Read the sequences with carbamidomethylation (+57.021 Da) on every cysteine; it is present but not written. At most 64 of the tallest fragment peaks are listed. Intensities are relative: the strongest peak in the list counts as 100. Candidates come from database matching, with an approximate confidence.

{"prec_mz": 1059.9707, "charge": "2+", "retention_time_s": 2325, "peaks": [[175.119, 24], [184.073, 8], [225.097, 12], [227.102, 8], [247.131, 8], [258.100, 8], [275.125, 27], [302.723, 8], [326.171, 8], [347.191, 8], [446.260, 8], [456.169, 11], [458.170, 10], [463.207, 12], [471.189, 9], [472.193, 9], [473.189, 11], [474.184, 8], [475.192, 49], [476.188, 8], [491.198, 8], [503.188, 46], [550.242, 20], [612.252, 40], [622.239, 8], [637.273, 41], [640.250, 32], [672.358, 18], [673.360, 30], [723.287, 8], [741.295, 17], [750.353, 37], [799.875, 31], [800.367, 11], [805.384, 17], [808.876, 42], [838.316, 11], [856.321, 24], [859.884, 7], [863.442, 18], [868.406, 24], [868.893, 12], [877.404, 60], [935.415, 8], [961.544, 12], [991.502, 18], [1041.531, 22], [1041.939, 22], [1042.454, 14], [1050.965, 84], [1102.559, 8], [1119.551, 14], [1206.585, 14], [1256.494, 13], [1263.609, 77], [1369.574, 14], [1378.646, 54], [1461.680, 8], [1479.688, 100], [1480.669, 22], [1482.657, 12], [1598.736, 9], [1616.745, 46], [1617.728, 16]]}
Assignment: SYDHHTDGSQQILSSCQR, 99%
Share of listed intensity explained: 76%; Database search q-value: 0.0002
Fragment annotation:
y1 175.119
y3 463.207
y4 550.242
y5 637.273
y6 750.353
y7 863.442
y8 991.502
y9 1119.551
y10 1206.585
y11 1263.609
y12 1378.646
y13 1479.688
y14 1616.745
y14 2+ 808.876
y15 2+ 877.404
b4 503.188
b5 640.250
b6 741.295
b7 856.321
b11 1256.494
b12 1369.574
b13 1482.657
y13-H2O 1461.680
y14-H2O 1598.736
y14-H2O 2+ 799.875
y14-NH3 2+ 800.367
y15-H2O 2+ 868.406
y15-NH3 2+ 868.893
b5-H2O 622.239
b6-H2O 723.287
b7-H2O 838.316
a4 475.192
a5 612.252
precursor-H2O 2+ 1050.965
internal HH-CO 247.131
internal HH 275.125
internal DHHT 491.198

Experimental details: Organisms in this study: Caenorhabditis elegans and Homo sapiens. Proteins were proteolysed with trypsin. Acquisition details: instrument Q Exactive HF, fragmentation HCD.